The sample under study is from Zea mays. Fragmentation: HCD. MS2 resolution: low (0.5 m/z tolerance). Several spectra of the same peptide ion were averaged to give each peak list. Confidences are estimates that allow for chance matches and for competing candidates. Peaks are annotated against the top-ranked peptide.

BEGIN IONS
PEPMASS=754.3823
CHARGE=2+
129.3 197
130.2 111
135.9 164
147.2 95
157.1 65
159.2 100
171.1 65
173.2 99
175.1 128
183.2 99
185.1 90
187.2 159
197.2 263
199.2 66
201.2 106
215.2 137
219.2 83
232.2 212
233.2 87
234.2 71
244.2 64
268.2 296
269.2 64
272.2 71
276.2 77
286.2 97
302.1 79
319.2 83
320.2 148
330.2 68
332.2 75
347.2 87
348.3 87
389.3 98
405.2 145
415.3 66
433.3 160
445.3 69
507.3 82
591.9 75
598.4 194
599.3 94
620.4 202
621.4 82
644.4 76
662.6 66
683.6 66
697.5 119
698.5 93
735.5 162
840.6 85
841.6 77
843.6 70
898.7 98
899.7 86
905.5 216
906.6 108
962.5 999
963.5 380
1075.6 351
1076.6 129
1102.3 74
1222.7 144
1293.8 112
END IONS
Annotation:
  175.1 y1 +R
  232.2 y2 +G
  347.2 y3 +D
  507.3 y4 +C[Carbamidomethyl]
  620.4 y5 +L
  735.5 y6 +D
  905.5 y8 +GL
  962.5 y9 +G
  1075.6 y10 +I
  1222.7 y11 +F
  1293.8 y12 +A
  286.2 b3 +ITA
  433.3 b4 +F
  157.1 y1-18
  330.2 y3-17
  197.2 b2-18
  268.2 b3-18
  415.3 b4-18
  187.2 a2
  405.2 a4
  215.2 b2 or y2-17
  621.4 y5 13C
  906.6 y8 13C
  963.5 y9 13C
  1076.6 y10 13C
Possible peptides:
1. ITAFIGGLDLC[Carbamidomethyl]DGR - 0.99
Mods: carbamidomethylation on C11
Monoisotopic mass: 1506.7501 Da
Explained intensity: 57%
Residues the ladder does not order: I1-T2, G7-L8